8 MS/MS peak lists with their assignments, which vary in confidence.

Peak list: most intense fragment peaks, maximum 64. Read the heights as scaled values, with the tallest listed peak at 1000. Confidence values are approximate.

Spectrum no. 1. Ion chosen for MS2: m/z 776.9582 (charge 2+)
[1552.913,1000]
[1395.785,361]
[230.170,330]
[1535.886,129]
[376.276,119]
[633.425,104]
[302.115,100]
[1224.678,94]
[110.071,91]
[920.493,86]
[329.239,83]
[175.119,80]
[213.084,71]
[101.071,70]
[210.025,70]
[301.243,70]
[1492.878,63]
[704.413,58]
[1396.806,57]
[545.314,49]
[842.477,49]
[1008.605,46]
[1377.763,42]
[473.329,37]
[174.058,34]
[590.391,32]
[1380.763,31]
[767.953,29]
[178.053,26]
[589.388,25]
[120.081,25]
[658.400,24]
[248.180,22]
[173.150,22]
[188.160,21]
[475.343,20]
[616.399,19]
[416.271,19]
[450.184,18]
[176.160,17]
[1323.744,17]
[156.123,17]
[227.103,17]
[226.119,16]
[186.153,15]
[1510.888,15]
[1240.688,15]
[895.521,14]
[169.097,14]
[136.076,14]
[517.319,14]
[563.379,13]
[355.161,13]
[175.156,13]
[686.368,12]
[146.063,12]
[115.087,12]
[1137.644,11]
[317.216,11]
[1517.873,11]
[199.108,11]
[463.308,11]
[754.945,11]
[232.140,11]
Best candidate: [TMT6plex]-VSELFDK[TMT6plex]TR
ID confidence: 99%
Peak annotations:
[1552.913,1000] (precursor)
[1395.785,361] (unknown)
[230.170,330] (cleaved tag)
[1535.886,129] (unknown)
[376.276,119] (unknown)
[633.425,104] (y3)
[302.115,100] (unknown)
[1224.678,94] (y8)
[110.071,91] (unknown)
[920.493,86] (b6)
[329.239,83] (b1)
[175.119,80] (y1)
[213.084,71] (unknown)
[101.071,70] (unknown)
[210.025,70] (unknown)
[301.243,70] (a1)
[1492.878,63] (unknown)
[704.413,58] (unknown)
[1396.806,57] (unknown)
[545.314,49] (b3)
[842.477,49] (unknown)
[1008.605,46] (y6)
[1377.763,42] (unknown)
[473.329,37] (unknown)
[174.058,34] (unknown)
[590.391,32] (unknown)
[1380.763,31] (unknown)
[767.953,29] (precursor-H2O++)
[178.053,26] (unknown)
[589.388,25] (unknown)
[120.081,25] (imm(F))
[658.400,24] (b4)
[248.180,22] (unknown)
[173.150,22] (unknown)
[188.160,21] (unknown)
[475.343,20] (unknown)
[616.399,19] (y3-NH3)
[416.271,19] (b2)
[450.184,18] (unknown)
[176.160,17] (unknown)
[1323.744,17] (unknown)
[156.123,17] (unknown)
[227.103,17] (unknown)
[226.119,16] (unknown)
[186.153,15] (unknown)
[1510.888,15] (unknown)
[1240.688,15] (unknown)
[895.521,14] (y5)
[169.097,14] (unknown)
[136.076,14] (unknown)
[517.319,14] (a3)
[563.379,13] (unknown)
[355.161,13] (unknown)
[175.156,13] (unknown)
[686.368,12] (unknown)
[146.063,12] (unknown)
[115.087,12] (unknown)
[1137.644,11] (y7)
[317.216,11] (unknown)
[1517.873,11] (unknown)
[199.108,11] (unknown)
[463.308,11] (unknown)
[754.945,11] (unknown)
[232.140,11] (unknown)

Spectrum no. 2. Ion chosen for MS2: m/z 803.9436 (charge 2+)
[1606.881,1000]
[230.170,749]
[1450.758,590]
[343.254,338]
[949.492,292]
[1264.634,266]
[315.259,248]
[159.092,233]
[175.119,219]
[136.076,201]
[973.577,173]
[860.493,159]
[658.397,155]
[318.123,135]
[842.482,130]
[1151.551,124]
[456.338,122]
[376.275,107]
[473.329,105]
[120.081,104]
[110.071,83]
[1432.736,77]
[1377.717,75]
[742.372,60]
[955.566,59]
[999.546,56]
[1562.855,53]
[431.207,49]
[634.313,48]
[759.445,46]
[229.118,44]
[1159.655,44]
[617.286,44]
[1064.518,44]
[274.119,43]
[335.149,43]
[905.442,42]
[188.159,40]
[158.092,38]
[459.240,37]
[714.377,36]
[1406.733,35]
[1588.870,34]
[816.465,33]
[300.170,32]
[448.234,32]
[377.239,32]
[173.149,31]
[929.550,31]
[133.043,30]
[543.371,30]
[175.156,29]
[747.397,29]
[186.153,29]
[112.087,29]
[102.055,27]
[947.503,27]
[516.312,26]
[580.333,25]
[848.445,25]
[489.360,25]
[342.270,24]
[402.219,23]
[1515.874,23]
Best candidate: [TMT6plex]-ILSDTTLWLC[Carbamidomethyl]R
ID confidence: 99%
Peak annotations:
[1606.881,1000] (precursor)
[230.170,749] (cleaved tag)
[1450.758,590] (unknown)
[343.254,338] (b1)
[949.492,292] (y7)
[1264.634,266] (y10)
[315.259,248] (a1)
[159.092,233] (imm(W))
[175.119,219] (y1)
[136.076,201] (unknown)
[973.577,173] (b7)
[860.493,159] (b6)
[658.397,155] (b4)
[318.123,135] (y2-NH3)
[842.482,130] (b6-H2O)
[1151.551,124] (y9)
[456.338,122] (b2)
[376.275,107] (unknown)
[473.329,105] (unknown)
[120.081,104] (unknown)
[110.071,83] (unknown)
[1432.736,77] (unknown)
[1377.717,75] (unknown)
[742.372,60] (unknown)
[955.566,59] (b7-H2O)
[999.546,56] (unknown)
[1562.855,53] (unknown)
[431.207,49] (y3-NH3)
[634.313,48] (y4)
[759.445,46] (b5)
[229.118,44] (unknown)
[1159.655,44] (b8)
[617.286,44] (y4-NH3)
[1064.518,44] (y8)
[274.119,43] (unknown)
[335.149,43] (y2)
[905.442,42] (unknown)
[188.159,40] (unknown)
[158.092,38] (y1-NH3)
[459.240,37] (unknown)
[714.377,36] (unknown)
[1406.733,35] (unknown)
[1588.870,34] (unknown)
[816.465,33] (unknown)
[300.170,32] (int(LW))
[448.234,32] (y3)
[377.239,32] (unknown)
[173.149,31] (unknown)
[929.550,31] (unknown)
[133.043,30] (imm(C(cam)))
[543.371,30] (b3)
[175.156,29] (unknown)
[747.397,29] (y5)
[186.153,29] (unknown)
[112.087,29] (imm(R-NH3))
[102.055,27] (unknown)
[947.503,27] (unknown)
[516.312,26] (unknown)
[580.333,25] (unknown)
[848.445,25] (y6)
[489.360,25] (unknown)
[342.270,24] (unknown)
[402.219,23] (unknown)
[1515.874,23] (unknown)

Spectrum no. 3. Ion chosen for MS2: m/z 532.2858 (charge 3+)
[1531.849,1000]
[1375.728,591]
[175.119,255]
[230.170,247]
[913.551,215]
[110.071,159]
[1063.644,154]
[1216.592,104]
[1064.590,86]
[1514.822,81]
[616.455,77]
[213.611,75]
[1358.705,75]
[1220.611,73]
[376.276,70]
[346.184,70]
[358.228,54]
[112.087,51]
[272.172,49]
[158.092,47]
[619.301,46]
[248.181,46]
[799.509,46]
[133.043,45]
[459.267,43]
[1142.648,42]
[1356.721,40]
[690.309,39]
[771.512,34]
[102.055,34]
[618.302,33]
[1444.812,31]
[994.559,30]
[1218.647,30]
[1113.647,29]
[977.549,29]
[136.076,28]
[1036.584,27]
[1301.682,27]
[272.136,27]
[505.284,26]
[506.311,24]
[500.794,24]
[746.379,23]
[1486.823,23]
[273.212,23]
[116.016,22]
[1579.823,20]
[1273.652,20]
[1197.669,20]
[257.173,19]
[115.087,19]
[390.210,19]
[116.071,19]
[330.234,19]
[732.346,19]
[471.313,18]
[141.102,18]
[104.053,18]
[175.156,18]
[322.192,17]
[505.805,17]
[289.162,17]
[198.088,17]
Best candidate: [TMT6plex]-M[Oxidation]K[TMT6plex]ENPMTNR
ID confidence: 90%
Peak annotations:
[1531.849,1000] (unknown)
[1375.728,591] (unknown)
[175.119,255] (y1)
[230.170,247] (cleaved tag)
[913.551,215] (b4-CH4SO)
[110.071,159] (unknown)
[1063.644,154] (unknown)
[1216.592,104] (unknown)
[1064.590,86] (unknown)
[1514.822,81] (unknown)
[616.455,77] (unknown)
[213.611,75] (unknown)
[1358.705,75] (unknown)
[1220.611,73] (unknown)
[376.276,70] (unknown)
[346.184,70] (unknown)
[358.228,54] (unknown)
[112.087,51] (imm(R-NH3))
[272.172,49] (unknown)
[158.092,47] (y1-NH3)
[619.301,46] (unknown)
[248.181,46] (unknown)
[799.509,46] (b3-CH4SO)
[133.043,45] (unknown)
[459.267,43] (unknown)
[1142.648,42] (unknown)
[1356.721,40] (unknown)
[690.309,39] (unknown)
[771.512,34] (unknown)
[102.055,34] (imm(E))
[618.302,33] (y5)
[1444.812,31] (unknown)
[994.559,30] (unknown)
[1218.647,30] (y8)
[1113.647,29] (unknown)
[977.549,29] (b4)
[136.076,28] (unknown)
[1036.584,27] (unknown)
[1301.682,27] (unknown)
[272.136,27] (y2-NH3)
[505.284,26] (unknown)
[506.311,24] (unknown)
[500.794,24] (unknown)
[746.379,23] (unknown)
[1486.823,23] (unknown)
[273.212,23] (unknown)
[116.016,22] (unknown)
[1579.823,20] (unknown)
[1273.652,20] (unknown)
[1197.669,20] (unknown)
[257.173,19] (unknown)
[115.087,19] (unknown)
[390.210,19] (y3)
[116.071,19] (unknown)
[330.234,19] (unknown)
[732.346,19] (y6)
[471.313,18] (unknown)
[141.102,18] (unknown)
[104.053,18] (imm(M))
[175.156,18] (unknown)
[322.192,17] (unknown)
[505.805,17] (unknown)
[289.162,17] (y2)
[198.088,17] (unknown)

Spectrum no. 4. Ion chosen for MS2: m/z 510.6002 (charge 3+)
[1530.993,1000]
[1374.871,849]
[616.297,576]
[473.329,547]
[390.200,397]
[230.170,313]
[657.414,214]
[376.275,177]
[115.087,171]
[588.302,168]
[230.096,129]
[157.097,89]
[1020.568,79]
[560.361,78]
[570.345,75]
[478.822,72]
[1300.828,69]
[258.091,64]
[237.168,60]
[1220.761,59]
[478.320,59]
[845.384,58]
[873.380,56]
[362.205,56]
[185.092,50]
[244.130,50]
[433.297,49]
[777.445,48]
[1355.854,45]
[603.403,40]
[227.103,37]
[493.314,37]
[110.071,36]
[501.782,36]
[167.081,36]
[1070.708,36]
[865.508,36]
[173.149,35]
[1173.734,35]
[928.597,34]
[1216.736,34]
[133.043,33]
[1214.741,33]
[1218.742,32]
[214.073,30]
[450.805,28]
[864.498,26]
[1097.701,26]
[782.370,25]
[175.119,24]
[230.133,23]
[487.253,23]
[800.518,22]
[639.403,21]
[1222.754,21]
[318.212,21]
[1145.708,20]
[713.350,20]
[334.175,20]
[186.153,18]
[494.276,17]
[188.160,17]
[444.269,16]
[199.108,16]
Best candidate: [TMT6plex]-C[Carbamidomethyl]PEPC[Carbamidomethyl]PSPK[TMT6plex]
ID confidence: 99%
Peak annotations:
[1530.993,1000] (unknown)
[1374.871,849] (unknown)
[616.297,576] (b3)
[473.329,547] (y2)
[390.200,397] (b1)
[230.170,313] (cleaved tag)
[657.414,214] (y4)
[376.275,177] (y1)
[115.087,171] (unknown)
[588.302,168] (a3)
[230.096,129] (unknown)
[157.097,89] (unknown)
[1020.568,79] (unknown)
[560.361,78] (y3)
[570.345,75] (unknown)
[478.822,72] (unknown)
[1300.828,69] (unknown)
[258.091,64] (unknown)
[237.168,60] (y2++)
[1220.761,59] (unknown)
[478.320,59] (unknown)
[845.384,58] (a5)
[873.380,56] (b5)
[362.205,56] (a1)
[185.092,50] (unknown)
[244.130,50] (unknown)
[433.297,49] (unknown)
[777.445,48] (unknown)
[1355.854,45] (unknown)
[603.403,40] (unknown)
[227.103,37] (unknown)
[493.314,37] (unknown)
[110.071,36] (unknown)
[501.782,36] (unknown)
[167.081,36] (unknown)
[1070.708,36] (unknown)
[865.508,36] (unknown)
[173.149,35] (unknown)
[1173.734,35] (unknown)
[928.597,34] (unknown)
[1216.736,34] (unknown)
[133.043,33] (imm(C(cam)))
[1214.741,33] (unknown)
[1218.742,32] (unknown)
[214.073,30] (unknown)
[450.805,28] (unknown)
[864.498,26] (unknown)
[1097.701,26] (unknown)
[782.370,25] (unknown)
[175.119,24] (unknown)
[230.133,23] (unknown)
[487.253,23] (b2)
[800.518,22] (unknown)
[639.403,21] (y4-H2O)
[1222.754,21] (unknown)
[318.212,21] (unknown)
[1145.708,20] (unknown)
[713.350,20] (b4)
[334.175,20] (unknown)
[186.153,18] (unknown)
[494.276,17] (unknown)
[188.160,17] (unknown)
[444.269,16] (unknown)
[199.108,16] (unknown)

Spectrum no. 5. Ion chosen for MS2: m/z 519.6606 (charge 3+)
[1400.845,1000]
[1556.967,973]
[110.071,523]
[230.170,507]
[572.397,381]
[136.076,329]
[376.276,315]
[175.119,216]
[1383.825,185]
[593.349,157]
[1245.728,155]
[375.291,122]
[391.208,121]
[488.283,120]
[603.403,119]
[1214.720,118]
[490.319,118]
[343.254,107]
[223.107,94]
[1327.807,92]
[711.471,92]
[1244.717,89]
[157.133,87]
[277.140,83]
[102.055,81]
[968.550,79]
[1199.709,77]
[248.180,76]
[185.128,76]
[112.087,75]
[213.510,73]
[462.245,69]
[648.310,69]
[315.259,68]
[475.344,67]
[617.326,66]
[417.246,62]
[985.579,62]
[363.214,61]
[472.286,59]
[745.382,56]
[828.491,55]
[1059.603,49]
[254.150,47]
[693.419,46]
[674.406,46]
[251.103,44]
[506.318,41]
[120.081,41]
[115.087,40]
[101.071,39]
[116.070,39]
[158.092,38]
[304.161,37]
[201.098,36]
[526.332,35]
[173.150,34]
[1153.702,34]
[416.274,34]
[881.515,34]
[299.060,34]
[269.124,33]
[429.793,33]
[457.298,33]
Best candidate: [TMT6plex]-LYSVHRPVK[TMT6plex]
ID confidence: 99%
Peak annotations:
[1400.845,1000] (unknown)
[1556.967,973] (precursor)
[110.071,523] (imm(H))
[230.170,507] (cleaved tag)
[572.397,381] (y3)
[136.076,329] (imm(Y))
[376.276,315] (y1)
[175.119,216] (unknown)
[1383.825,185] (unknown)
[593.349,157] (b3)
[1245.728,155] (unknown)
[375.291,122] (unknown)
[391.208,121] (unknown)
[488.283,120] (unknown)
[603.403,119] (unknown)
[1214.720,118] (y8)
[490.319,118] (unknown)
[343.254,107] (b1)
[223.107,94] (unknown)
[1327.807,92] (unknown)
[711.471,92] (y4-NH3)
[1244.717,89] (unknown)
[157.133,87] (unknown)
[277.140,83] (unknown)
[102.055,81] (unknown)
[968.550,79] (b6-NH3)
[1199.709,77] (unknown)
[248.180,76] (unknown)
[185.128,76] (unknown)
[112.087,75] (imm(R-NH3))
[213.510,73] (unknown)
[462.245,69] (unknown)
[648.310,69] (unknown)
[315.259,68] (a1)
[475.344,67] (y2)
[617.326,66] (unknown)
[417.246,62] (unknown)
[985.579,62] (b6)
[363.214,61] (unknown)
[472.286,59] (unknown)
[745.382,56] (unknown)
[828.491,55] (unknown)
[1059.603,49] (unknown)
[254.150,47] (unknown)
[693.419,46] (unknown)
[674.406,46] (b4-H2O)
[251.103,44] (unknown)
[506.318,41] (b2)
[120.081,41] (unknown)
[115.087,40] (unknown)
[101.071,39] (unknown)
[116.070,39] (unknown)
[158.092,38] (unknown)
[304.161,37] (unknown)
[201.098,36] (unknown)
[526.332,35] (y7++)
[173.150,34] (unknown)
[1153.702,34] (unknown)
[416.274,34] (unknown)
[881.515,34] (unknown)
[299.060,34] (unknown)
[269.124,33] (unknown)
[429.793,33] (unknown)
[457.298,33] (unknown)

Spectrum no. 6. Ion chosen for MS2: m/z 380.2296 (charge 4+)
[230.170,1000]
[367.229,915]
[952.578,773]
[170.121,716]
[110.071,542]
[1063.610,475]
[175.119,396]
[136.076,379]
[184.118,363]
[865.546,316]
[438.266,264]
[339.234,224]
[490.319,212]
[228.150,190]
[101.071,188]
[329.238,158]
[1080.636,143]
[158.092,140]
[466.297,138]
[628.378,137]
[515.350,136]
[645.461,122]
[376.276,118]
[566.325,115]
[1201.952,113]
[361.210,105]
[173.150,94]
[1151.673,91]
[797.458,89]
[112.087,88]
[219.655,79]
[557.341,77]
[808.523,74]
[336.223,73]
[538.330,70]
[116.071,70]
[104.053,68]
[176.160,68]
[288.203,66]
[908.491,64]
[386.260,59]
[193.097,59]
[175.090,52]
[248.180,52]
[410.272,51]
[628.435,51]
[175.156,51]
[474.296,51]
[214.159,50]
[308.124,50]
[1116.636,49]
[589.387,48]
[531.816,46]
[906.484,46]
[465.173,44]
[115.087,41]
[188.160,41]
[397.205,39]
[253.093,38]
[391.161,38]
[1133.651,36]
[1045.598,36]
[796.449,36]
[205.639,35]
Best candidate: [TMT6plex]-HAQSGYLK[TMT6plex]R
ID confidence: 99%
Peak annotations:
[230.170,1000] (cleaved tag)
[367.229,915] (b1)
[952.578,773] (y6)
[170.121,716] (unknown)
[110.071,542] (imm(H))
[1063.610,475] (y7-NH3)
[175.119,396] (y1)
[136.076,379] (imm(Y))
[184.118,363] (b1++)
[865.546,316] (y5)
[438.266,264] (b2)
[339.234,224] (a1)
[490.319,212] (unknown)
[228.150,190] (unknown)
[101.071,188] (imm(Q))
[329.238,158] (unknown)
[1080.636,143] (y7)
[158.092,140] (y1-NH3)
[466.297,138] (unknown)
[628.378,137] (unknown)
[515.350,136] (y2-NH3)
[645.461,122] (y3)
[376.276,118] (unknown)
[566.325,115] (b3)
[1201.952,113] (unknown)
[361.210,105] (unknown)
[173.150,94] (unknown)
[1151.673,91] (y8)
[797.458,89] (unknown)
[112.087,88] (imm(R-NH3))
[219.655,79] (unknown)
[557.341,77] (unknown)
[808.523,74] (y4)
[336.223,73] (unknown)
[538.330,70] (a3)
[116.071,70] (unknown)
[104.053,68] (unknown)
[176.160,68] (unknown)
[288.203,66] (unknown)
[908.491,64] (unknown)
[386.260,59] (unknown)
[193.097,59] (unknown)
[175.090,52] (unknown)
[248.180,52] (unknown)
[410.272,51] (a2)
[628.435,51] (y3-NH3)
[175.156,51] (unknown)
[474.296,51] (unknown)
[214.159,50] (unknown)
[308.124,50] (int(SGY))
[1116.636,49] (unknown)
[589.387,48] (unknown)
[531.816,46] (y7-H2O++)
[906.484,46] (unknown)
[465.173,44] (unknown)
[115.087,41] (unknown)
[188.160,41] (unknown)
[397.205,39] (unknown)
[253.093,38] (unknown)
[391.161,38] (unknown)
[1133.651,36] (unknown)
[1045.598,36] (unknown)
[796.449,36] (unknown)
[205.639,35] (unknown)

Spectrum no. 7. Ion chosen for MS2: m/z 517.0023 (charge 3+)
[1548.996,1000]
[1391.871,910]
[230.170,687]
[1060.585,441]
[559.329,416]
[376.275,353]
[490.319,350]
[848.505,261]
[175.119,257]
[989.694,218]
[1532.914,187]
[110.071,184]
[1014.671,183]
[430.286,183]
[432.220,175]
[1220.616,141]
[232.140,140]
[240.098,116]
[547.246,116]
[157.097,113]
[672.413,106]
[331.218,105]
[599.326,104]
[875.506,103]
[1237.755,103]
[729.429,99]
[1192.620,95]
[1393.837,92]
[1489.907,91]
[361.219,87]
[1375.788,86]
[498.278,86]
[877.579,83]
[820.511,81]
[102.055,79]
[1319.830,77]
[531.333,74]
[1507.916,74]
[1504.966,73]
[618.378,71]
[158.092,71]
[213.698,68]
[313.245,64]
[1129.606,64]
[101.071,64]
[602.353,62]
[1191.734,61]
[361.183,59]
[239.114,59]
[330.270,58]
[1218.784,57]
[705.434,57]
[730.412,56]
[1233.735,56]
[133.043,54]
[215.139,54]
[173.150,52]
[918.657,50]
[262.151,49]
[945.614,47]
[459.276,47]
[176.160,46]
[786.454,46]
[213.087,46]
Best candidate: [TMT6plex]-TGK[TMT6plex]VTVEK[TMT6plex]
ID confidence: 50%
Other possibilities: [TMT6plex]-TK[TMT6plex]GVTDIK[TMT6plex], probability 40%
The evidence is split between these peptides.
Peak annotations for the first candidate:
[1548.996,1000] (precursor)
[1391.871,910] (unknown)
[230.170,687] (cleaved tag)
[1060.585,441] (unknown)
[559.329,416] (unknown)
[376.275,353] (y1)
[490.319,350] (unknown)
[848.505,261] (unknown)
[175.119,257] (unknown)
[989.694,218] (unknown)
[1532.914,187] (unknown)
[110.071,184] (unknown)
[1014.671,183] (unknown)
[430.286,183] (unknown)
[432.220,175] (unknown)
[1220.616,141] (unknown)
[232.140,140] (unknown)
[240.098,116] (unknown)
[547.246,116] (unknown)
[157.097,113] (unknown)
[672.413,106] (unknown)
[331.218,105] (b1)
[599.326,104] (unknown)
[875.506,103] (unknown)
[1237.755,103] (unknown)
[729.429,99] (unknown)
[1192.620,95] (unknown)
[1393.837,92] (unknown)
[1489.907,91] (unknown)
[361.219,87] (unknown)
[1375.788,86] (unknown)
[498.278,86] (unknown)
[877.579,83] (unknown)
[820.511,81] (unknown)
[102.055,79] (imm(E))
[1319.830,77] (unknown)
[531.333,74] (unknown)
[1507.916,74] (unknown)
[1504.966,73] (unknown)
[618.378,71] (unknown)
[158.092,71] (unknown)
[213.698,68] (unknown)
[313.245,64] (unknown)
[1129.606,64] (unknown)
[101.071,64] (unknown)
[602.353,62] (unknown)
[1191.734,61] (unknown)
[361.183,59] (unknown)
[239.114,59] (unknown)
[330.270,58] (unknown)
[1218.784,57] (y7)
[705.434,57] (y4)
[730.412,56] (unknown)
[1233.735,56] (unknown)
[133.043,54] (unknown)
[215.139,54] (unknown)
[173.150,52] (unknown)
[918.657,50] (unknown)
[262.151,49] (unknown)
[945.614,47] (b5)
[459.276,47] (unknown)
[176.160,46] (unknown)
[786.454,46] (unknown)
[213.087,46] (unknown)

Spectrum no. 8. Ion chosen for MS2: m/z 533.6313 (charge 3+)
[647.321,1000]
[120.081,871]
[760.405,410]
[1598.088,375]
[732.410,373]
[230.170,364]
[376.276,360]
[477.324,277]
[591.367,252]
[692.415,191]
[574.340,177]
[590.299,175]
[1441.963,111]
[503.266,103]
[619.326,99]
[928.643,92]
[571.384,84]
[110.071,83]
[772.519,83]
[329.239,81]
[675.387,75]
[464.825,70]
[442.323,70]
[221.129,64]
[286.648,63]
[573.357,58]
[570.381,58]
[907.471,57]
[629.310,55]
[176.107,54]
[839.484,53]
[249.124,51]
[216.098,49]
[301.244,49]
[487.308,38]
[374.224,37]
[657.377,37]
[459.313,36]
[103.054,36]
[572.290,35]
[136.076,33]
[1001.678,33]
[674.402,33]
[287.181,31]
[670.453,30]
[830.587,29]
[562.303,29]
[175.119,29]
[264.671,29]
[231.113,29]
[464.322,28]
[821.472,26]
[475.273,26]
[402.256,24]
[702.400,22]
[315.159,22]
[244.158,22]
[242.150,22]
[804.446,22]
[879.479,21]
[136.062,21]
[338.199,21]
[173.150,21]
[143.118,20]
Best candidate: [TMT6plex]-GSESGIFTNTK[TMT6plex]
ID confidence: 99%
Peak annotations:
[647.321,1000] (b5)
[120.081,871] (imm(F))
[760.405,410] (b6)
[1598.088,375] (unknown)
[732.410,373] (a6)
[230.170,364] (cleaved tag)
[376.276,360] (y1)
[477.324,277] (y2)
[591.367,252] (y3)
[692.415,191] (y4)
[574.340,177] (y3-NH3)
[590.299,175] (b4)
[1441.963,111] (unknown)
[503.266,103] (b3)
[619.326,99] (a5)
[928.643,92] (unknown)
[571.384,84] (unknown)
[110.071,83] (unknown)
[772.519,83] (unknown)
[329.239,81] (unknown)
[675.387,75] (y4-NH3)
[464.825,70] (unknown)
[442.323,70] (unknown)
[221.129,64] (int(FT-CO))
[286.648,63] (unknown)
[573.357,58] (y3-H2O)
[570.381,58] (unknown)
[907.471,57] (b7)
[629.310,55] (b5-H2O)
[176.107,54] (unknown)
[839.484,53] (y5)
[249.124,51] (int(FT))
[216.098,49] (int(TN))
[301.244,49] (unknown)
[487.308,38] (unknown)
[374.224,37] (b2)
[657.377,37] (unknown)
[459.313,36] (y2-H2O)
[103.054,36] (unknown)
[572.290,35] (b4-H2O)
[136.076,33] (unknown)
[1001.678,33] (unknown)
[674.402,33] (y4-H2O)
[287.181,31] (y3-H2O++)
[670.453,30] (unknown)
[830.587,29] (unknown)
[562.303,29] (a4)
[175.119,29] (unknown)
[264.671,29] (unknown)
[231.113,29] (int(FT-H2O))
[464.322,28] (unknown)
[821.472,26] (y5-H2O)
[475.273,26] (a3)
[402.256,24] (unknown)
[702.400,22] (unknown)
[315.159,22] (unknown)
[244.158,22] (unknown)
[242.150,22] (unknown)
[804.446,22] (unknown)
[879.479,21] (a7)
[136.062,21] (unknown)
[338.199,21] (y4-NH3++)
[173.150,21] (unknown)
[143.118,20] (unknown)

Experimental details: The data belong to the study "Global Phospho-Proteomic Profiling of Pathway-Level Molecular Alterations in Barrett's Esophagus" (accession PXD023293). Sample origin: Homo sapiens. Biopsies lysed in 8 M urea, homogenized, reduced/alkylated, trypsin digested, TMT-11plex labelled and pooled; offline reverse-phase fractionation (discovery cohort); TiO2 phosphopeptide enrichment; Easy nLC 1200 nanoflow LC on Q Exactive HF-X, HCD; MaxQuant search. Protein cleavage by trypsin. The measurements were made on Q Exactive HF-X. Note that fragments of known charge are reported as if singly charged.